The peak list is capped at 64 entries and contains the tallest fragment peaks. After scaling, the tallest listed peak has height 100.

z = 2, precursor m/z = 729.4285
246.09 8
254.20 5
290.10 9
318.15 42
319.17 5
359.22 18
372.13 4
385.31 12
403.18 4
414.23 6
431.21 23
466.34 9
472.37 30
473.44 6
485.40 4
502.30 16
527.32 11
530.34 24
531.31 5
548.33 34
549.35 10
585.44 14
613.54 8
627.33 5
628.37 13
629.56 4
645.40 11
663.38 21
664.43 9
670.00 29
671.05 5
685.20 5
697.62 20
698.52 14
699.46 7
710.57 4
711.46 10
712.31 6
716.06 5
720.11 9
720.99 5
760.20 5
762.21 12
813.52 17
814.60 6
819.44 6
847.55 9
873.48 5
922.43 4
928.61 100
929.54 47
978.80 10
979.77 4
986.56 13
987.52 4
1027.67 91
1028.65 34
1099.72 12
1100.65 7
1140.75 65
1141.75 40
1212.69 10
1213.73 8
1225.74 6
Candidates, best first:
1. M(+15.99)GLLVDDLLLLAR, 0.99
Monoisotopic mass: 1456.8323 Da
Mass error: +6.9 ppm
Cleavages seen: 9 of 12
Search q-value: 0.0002
Measured neutral mass: 1456.842 Da
Stretches of unproven order: M1-L3, A12-R13
Annotated peaks:
y8 928.61
y9 1027.67
y10 1140.75
y8 isotope 929.54
b3 318.15
y10 isotope 1141.75
y9 isotope 1028.65
y4 472.37
b5 530.34
b4 431.21
y3 359.22
y7 813.52
a5 502.30
y5 585.44
y6 698.52
b9 986.56
b10 1099.72
b6 645.40
b11 1212.69
a3 290.10
b11 isotope 1213.73
y2 246.09
b10 isotope 1100.65
y6 isotope 699.46
b4-NH3 414.23
y7 isotope 814.60
y4 isotope 473.44
b8 873.48
b5 isotope 531.31
b6-H2O 627.33
b9 isotope 987.52
a4 403.18

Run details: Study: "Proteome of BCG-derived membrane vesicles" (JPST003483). Sampled organism(s): Mycobacterium tuberculosis variant bovis BCG. Vesicle proteins (10 µg) separated by 12% SDS-PAGE, Coomassie stained, 4 gel pieces per lane excised, reduced, alkylated, trypsin in-gel digested; nanoLC-MS/MS on Orbitrap Velos Pro with Advance UHPLC. Recorded for this sample: strain: BCG; material: membrane vesicles; extract: SDS-PAGE in-gel tryptic digest. Digestion was done with trypsin. MS/MS acquired on LTQ Orbitrap Velos Pro. Fragment tolerance: 0.5 m/z.